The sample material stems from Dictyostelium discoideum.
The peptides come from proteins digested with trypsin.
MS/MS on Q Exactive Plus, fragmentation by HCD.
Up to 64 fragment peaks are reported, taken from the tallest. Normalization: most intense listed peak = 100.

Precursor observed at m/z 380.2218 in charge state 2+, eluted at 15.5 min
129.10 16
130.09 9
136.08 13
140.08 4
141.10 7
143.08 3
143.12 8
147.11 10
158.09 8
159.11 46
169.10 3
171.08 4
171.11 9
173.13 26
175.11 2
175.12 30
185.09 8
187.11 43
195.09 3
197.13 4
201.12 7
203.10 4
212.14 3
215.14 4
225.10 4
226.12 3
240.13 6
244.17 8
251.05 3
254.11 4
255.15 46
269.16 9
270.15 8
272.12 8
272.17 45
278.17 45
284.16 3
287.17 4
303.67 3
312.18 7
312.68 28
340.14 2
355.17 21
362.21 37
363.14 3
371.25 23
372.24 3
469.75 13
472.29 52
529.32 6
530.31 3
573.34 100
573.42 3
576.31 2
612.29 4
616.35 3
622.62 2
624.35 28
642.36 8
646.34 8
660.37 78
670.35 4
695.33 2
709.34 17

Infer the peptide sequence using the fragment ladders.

Precursor neutral mass is 758.429 Da (m/z 380.2218, charge state 2+).

y-ion ladder, read starting at the C-terminus, from H2O plus a proton (19.018):
y1 175.12: +156.10 = R
y2 272.17: +97.05 = P
y4 472.29: +200.12 = a gap that could be L/I + S, or T + V
y5 573.34: +101.05 = T
y6 660.37: +87.03 = S
Delta mass, final y ion to intact peptide (MH+): 99.07 = V

Sequence with mass gaps: VST<gap 200.12>PR.

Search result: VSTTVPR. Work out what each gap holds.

TV accounts for the 200.12 gap (calc. 200.116).
The peptide's calculated mass is 758.429 Da.

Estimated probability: 0.99
Labelled peaks:
573.34  y5
660.37  y6
472.29  y4
159.11  a2
255.15  y2-NH3
278.17  y5-H2O++
272.17  y2
187.11  b2
175.12  y1
173.13  int. TV-CO
185.09  int. TT-H2O
158.09  y1-NH3
270.15  b3-H2O
642.36  y6-H2O
201.12  int. TV
287.17  y5++
197.13  int. VP
203.10  int. TT
169.10  b2-H2O
175.11  int. TT-CO